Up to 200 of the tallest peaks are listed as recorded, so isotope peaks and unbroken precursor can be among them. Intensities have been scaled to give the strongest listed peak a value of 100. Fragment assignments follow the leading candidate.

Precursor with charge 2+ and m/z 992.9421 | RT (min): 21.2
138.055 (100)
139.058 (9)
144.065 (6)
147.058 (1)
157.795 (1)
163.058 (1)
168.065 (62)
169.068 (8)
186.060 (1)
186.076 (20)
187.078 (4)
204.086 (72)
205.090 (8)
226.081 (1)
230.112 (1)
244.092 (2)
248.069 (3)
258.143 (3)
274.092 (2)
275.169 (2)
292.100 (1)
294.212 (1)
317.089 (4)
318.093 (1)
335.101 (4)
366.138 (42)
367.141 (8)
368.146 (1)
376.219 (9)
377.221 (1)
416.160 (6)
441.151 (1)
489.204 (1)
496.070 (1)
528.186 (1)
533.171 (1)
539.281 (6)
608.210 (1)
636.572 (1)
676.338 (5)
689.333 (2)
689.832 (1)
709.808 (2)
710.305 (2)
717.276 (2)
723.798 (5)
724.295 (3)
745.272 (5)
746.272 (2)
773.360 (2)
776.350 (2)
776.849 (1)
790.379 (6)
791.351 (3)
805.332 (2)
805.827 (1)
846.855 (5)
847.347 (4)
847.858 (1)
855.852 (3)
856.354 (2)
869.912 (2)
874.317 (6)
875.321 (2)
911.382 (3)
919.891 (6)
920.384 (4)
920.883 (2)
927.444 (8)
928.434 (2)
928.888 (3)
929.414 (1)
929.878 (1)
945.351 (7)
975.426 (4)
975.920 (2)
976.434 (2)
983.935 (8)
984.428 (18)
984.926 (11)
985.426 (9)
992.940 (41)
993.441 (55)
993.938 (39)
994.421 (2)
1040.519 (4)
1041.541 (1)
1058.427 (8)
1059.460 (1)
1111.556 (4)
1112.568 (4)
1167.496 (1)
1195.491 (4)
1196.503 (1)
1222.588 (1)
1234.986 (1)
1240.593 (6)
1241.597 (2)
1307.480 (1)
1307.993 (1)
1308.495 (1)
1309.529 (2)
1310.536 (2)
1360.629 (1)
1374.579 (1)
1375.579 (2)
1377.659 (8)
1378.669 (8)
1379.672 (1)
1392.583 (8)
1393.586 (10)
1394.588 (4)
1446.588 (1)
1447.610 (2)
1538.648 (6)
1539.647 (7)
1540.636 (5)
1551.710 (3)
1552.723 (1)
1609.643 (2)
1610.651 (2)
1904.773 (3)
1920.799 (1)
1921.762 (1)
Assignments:
y2 275.169
y3 376.219
y4 539.281
y5 676.338
y6 790.379
y7 927.444
y8 1040.519
y9 1111.556
y10 1240.593
y11 1377.659
y11^2+ 689.333
b5 608.210
b6 745.272
b7 874.317
b8 945.351
b9 1058.427
b10 1195.491
b11 1309.529
b12 1446.588
b12^2+ 723.798
b13 1609.643
b13^2+ 805.332
b14^2+ 855.852
b15^2+ 919.891
y2-NH3 258.143
y6-NH3 773.360
y10-H2O 1222.588
y11-NH3 1360.629
b14-H2O^2+ 846.855
b15-NH3^2+ 911.382
a6 717.276
a10 1167.496
precursor-H2O^2+ 983.935
precursor-NH3^2+ 984.428
precursor^2+ 992.940
y3 isotope 377.221
y11^2+ isotope 689.832
b12^2+ isotope 724.295
b6 isotope 746.272
b13^2+ isotope 805.827
b14^2+ isotope 856.354
b7 isotope 875.321
precursor-NH3^2+ isotope 984.926
precursor-NH3^2+ 2nd isotope 985.426
precursor^2+ isotope 993.441
precursor^2+ 2nd isotope 993.938
y9 isotope 1112.568
b10 isotope 1196.503
y10 isotope 1241.597
b11 isotope 1310.536
y11 isotope 1378.669
y11 2nd isotope 1379.672
b13 isotope 1610.651
Best candidate: [Carbamyl]-SC[Carbamidomethyl]SVMHEALHNHYTQK (confident)
Mods: carbamylation on the N-terminus and carbamidomethylation on C2
Calculated monoisotopic mass: 1983.8680 Da
Precursor error: +0.8 ppm
Bonds covered: 11 of 15

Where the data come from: Organism: Homo sapiens. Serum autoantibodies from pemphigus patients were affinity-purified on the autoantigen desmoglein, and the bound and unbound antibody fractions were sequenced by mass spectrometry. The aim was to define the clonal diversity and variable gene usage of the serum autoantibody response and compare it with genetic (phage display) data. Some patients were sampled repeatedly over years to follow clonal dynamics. Serum IgG affinity-purified on desmoglein (Dsg1/Dsg3); bound and unbound fractions, heavy chains analysed, digested and run by LC-MS/MS on a Q Exactive Plus. Experimental condition: material: serum antibodies; clinical group: pemphigus; extract: desmoglein affinity-purified (bound) fraction; method: LC-MS/MS, Q Exactive Plus. Ion dissociation was performed by HCD.